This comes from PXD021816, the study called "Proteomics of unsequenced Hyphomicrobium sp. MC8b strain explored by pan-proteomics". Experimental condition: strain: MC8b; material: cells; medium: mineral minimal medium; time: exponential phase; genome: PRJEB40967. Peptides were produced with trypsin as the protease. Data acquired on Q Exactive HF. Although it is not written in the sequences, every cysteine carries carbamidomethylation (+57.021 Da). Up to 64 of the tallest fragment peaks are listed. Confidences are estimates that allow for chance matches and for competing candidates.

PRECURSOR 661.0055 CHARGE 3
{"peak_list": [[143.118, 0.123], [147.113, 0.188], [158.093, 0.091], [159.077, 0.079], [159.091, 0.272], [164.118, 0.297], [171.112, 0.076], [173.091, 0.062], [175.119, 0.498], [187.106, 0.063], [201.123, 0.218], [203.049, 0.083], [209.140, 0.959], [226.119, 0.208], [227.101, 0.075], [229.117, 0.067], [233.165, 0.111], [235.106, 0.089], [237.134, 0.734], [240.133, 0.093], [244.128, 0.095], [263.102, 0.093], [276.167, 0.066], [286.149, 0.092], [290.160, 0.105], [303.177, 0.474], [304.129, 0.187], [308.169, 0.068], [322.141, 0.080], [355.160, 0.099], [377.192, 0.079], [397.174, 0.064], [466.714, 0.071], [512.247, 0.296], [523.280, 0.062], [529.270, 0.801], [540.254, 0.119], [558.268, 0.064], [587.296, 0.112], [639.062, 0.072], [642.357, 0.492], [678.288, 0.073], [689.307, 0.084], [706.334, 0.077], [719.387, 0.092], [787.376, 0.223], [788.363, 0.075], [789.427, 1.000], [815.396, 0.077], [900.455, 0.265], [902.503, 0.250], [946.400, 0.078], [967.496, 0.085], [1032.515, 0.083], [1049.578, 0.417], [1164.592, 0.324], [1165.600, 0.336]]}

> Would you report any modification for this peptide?
Modifications to report: none.

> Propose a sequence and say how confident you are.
{"HVASYMKDFLFLPEQR": "near certain, 99%"}

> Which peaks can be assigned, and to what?
143.118 is internal VA-CO; 158.093 is y1-NH3; 159.077 is internal AS; 171.112 is internal VA; 175.119 is y1; 209.140 is a2; 227.101 is internal PE; 235.106 is internal DF-CO; 237.134 is b2; 244.128 is internal KD; 263.102 is internal DF; 286.149 is y2-NH3; 290.160 is b3-H2O; 303.177 is y2; 304.129 is internal ASY-H2O; 308.169 is b3; 322.141 is internal ASY; 355.160 is internal PEQ; 377.192 is b4-H2O; 466.714 is b8^2+; 512.247 is y4-NH3; 529.270 is y4; 540.254 is b9^2+; 558.268 is b5; 642.357 is y5; 689.307 is b6; 789.427 is y6; 902.503 is y7; 1049.578 is y8; 1164.592 is y9; 1165.600 is y9 M+1

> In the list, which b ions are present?
b2, b3, b5, b6, b8 and b9.